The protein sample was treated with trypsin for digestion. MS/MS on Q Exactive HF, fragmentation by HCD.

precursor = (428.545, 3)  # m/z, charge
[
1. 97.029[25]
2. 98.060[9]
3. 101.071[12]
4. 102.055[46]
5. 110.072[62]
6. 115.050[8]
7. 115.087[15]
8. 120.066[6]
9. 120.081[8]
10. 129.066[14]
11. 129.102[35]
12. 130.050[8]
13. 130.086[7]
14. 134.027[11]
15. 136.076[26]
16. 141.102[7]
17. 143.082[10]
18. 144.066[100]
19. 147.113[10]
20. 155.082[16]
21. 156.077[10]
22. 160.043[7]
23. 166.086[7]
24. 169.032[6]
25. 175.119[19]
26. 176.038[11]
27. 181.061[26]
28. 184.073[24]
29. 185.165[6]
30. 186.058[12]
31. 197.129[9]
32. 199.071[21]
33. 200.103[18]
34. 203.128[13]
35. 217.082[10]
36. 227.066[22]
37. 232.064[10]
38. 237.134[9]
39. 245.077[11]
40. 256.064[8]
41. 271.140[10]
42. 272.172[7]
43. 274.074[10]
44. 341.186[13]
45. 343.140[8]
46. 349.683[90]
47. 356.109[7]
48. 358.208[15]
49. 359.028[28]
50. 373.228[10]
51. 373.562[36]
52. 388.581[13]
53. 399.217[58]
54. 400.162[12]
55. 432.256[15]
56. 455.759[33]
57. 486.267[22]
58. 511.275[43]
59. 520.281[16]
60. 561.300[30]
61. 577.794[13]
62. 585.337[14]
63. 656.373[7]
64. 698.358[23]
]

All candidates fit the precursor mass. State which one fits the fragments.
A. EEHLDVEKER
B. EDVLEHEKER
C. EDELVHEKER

Choice C, EDELVHEKER.

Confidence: firm
Ions assigned: y1 175.119, y3 432.256, y4 561.300, y5 698.358, y5++ 349.683, y6++ 399.217, y7++ 455.759, y8++ 520.281, y9++ 577.794, b2 245.077, y8-H2O++ 511.275, b2-H2O 227.066, b3-H2O 356.109, a1 102.055, a2 217.082, int. VH 237.134, imm H 110.072